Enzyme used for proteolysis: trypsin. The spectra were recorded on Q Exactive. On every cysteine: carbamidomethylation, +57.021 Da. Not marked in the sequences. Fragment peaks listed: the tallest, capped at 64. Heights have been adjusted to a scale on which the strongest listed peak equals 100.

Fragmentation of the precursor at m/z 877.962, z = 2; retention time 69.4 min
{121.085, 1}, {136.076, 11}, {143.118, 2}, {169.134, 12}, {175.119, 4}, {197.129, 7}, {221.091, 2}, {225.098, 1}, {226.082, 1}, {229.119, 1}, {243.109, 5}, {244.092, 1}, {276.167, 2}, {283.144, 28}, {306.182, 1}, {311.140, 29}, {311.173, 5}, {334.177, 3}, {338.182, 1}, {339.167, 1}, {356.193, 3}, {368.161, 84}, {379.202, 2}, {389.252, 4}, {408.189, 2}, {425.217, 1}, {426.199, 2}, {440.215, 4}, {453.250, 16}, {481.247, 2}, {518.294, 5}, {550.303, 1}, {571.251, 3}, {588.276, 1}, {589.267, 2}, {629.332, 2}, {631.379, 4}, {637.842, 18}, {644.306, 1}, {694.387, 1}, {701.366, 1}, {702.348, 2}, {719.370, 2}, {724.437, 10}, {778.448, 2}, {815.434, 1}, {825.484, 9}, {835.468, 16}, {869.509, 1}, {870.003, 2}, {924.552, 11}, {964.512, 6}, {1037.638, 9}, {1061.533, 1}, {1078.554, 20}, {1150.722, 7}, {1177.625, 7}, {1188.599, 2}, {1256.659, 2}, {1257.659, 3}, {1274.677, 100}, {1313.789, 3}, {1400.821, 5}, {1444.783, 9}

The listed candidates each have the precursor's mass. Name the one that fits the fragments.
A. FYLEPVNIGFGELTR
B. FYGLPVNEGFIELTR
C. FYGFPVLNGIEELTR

Answer B: FYGLPVNEGFIELTR. Matched b and y ions by option: 6 for A, 17 for B and 8 for C.

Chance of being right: 0.99
Annotation: 136.08 immonium Y, 169.13 int(PV-CO), 175.12 y1, 197.13 int(PV), 221.09 int(YG), 226.08 int(NE-H2O), 244.09 int(NE), 276.17 y2, 283.14 a2, 311.14 b2, 311.17 int(PVN), 334.18 int(YGL), 368.16 b3, 389.25 y3, 440.22 int(PVNE), 453.25 a4, 481.25 b4, 518.29 y4, 629.33 y11-NH3++, 631.38 y5, 637.84 y11++, 644.31 int(PVNEGF), 694.39 y12++, 778.45 y6, 835.47 y7, 964.51 y8, 1061.53 y9-NH3, 1078.55 y9, 1177.63 y10, 1256.66 y11-H2O, 1257.66 y11-NH3, 1274.68 y11, 1444.78 y13
Probably co-isolated: QNISYLIVTPPLLER [z=2] - 243.11 b2, 356.19 b3, 719.37 b6, 724.44 y6, 825.48 y7, 924.55 y8, 1037.64 y9, 1150.72 y10, 1313.79 y11, 1400.82 y12